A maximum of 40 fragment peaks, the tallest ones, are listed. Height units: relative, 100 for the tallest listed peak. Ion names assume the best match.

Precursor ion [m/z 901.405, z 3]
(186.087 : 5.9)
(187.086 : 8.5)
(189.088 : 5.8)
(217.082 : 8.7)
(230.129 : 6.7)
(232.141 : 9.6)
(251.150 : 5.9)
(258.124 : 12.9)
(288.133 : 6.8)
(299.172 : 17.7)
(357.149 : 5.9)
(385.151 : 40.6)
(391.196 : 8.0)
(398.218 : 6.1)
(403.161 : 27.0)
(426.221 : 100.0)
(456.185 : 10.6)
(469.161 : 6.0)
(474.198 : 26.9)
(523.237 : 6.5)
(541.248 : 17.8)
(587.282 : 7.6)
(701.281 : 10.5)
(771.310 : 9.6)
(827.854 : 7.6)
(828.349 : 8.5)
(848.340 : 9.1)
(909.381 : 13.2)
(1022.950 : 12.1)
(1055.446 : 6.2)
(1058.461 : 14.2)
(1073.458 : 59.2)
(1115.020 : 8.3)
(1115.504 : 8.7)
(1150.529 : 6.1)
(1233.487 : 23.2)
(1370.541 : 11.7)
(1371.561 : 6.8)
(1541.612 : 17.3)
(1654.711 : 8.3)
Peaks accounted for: {"232.14": "y2 +GR", "426.22": "y4 +GH", "541.25": "y5 +N(+0.98)", "701.28": "y6 +C(+57.02)", "848.34": "y7 +F", "1073.46": "y9 +PQ", "1233.49": "y10 +C(+57.02)", "1370.54": "y11 +H", "1541.61": "y13 +GN", "771.31": "y13++", "1654.71": "y14 +I", "827.85": "y14++", "909.38": "y15++ +Y", "1022.95": "y17++ +NL", "1058.46": "y18++ +A", "1115.02": "y19++ +L", "1150.53": "y20++ +A", "217.08": "b2 +DT", "403.16": "b3 +W", "474.20": "b4 +A", "587.28": "b5 +L", "385.15": "b3-H2O", "456.19": "b4-H2O", "189.09": "a2", "186.09": "int AN", "230.13": "int WA-CO", "258.12": "int WA", "288.13": "int TW", "299.17": "int LAN", "391.20": "int NLY", "469.16": "int GNHC(+57.02)", "828.35": "y14++ 13C"}
Putative peptide: DTWALANLYIGNHC(+57.02)PQFC(+57.02)N(+0.98)GHGR (confidence 0.99)
Calculated mass: 2701.1914 Da | Intensity explained: 91% | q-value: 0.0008 | Stretches of unproven order: D1-T2, N7-L8, G11-N12, P15-Q16, G20-H21, G22-R23

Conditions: Sample organism: Dreissena polymorpha. Proteins were proteolysed with trypsin. Data were collected on Q Exactive HF.